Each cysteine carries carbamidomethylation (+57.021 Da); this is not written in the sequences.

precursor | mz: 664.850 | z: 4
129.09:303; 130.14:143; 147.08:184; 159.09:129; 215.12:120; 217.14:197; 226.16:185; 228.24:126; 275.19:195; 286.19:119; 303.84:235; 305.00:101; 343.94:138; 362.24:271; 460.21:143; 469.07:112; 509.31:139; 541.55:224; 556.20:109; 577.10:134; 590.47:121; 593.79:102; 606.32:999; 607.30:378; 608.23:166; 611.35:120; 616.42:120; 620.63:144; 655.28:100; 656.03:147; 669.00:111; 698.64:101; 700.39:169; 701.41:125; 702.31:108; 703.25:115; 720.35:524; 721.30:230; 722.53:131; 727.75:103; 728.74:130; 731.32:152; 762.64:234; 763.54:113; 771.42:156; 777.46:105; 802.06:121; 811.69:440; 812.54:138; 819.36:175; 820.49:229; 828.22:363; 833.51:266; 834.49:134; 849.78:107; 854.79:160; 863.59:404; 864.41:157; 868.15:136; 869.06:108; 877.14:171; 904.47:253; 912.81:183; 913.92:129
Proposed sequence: KPPHSQGKIS(ph)PVSESLAINPFSQK
Chance of being right: 70%
Lower-ranked matches: KPPHS(ph)QGKISPVSESLAINPFSQK - 15%; KPPHSQGKISPVS(ph)ESLAINPFSQK - 10%
The peaks do not settle the modification site.
Source protein: mRNA transport factor GFD1 (GFD1, Q04839)
Taxon: Saccharomyces cerevisiae
Neutral mass: 2655.371 Da
Labelled peaks under the best match: {"y1+": 147.08, "y2+": 275.19, "y3+": 362.24, "y4+": 509.31, "y5+": 606.32, "y5++": 303.84, "y6+": 720.35, "y7+": 833.51, "y8+": 904.47, "b2+": 226.16, "b4+": 460.21, "b12++": 669.00, "b15++": 820.49, "b16++": 877.14, "y1-H2O+": 129.09, "b15-H3PO4++": 771.42, "b16-H3PO4++": 828.22, "b17-H3PO4++": 863.59, "y5+ 13C": 607.30, "y6+ 13C": 721.30, "y7+ 13C": 834.49}

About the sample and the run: The sample originates from Saccharomyces cerevisiae. Digestion was done with trypsin. MS used: Orbitrap Fusion Lumos. Fragment m/z values are accurate only to about 0.5.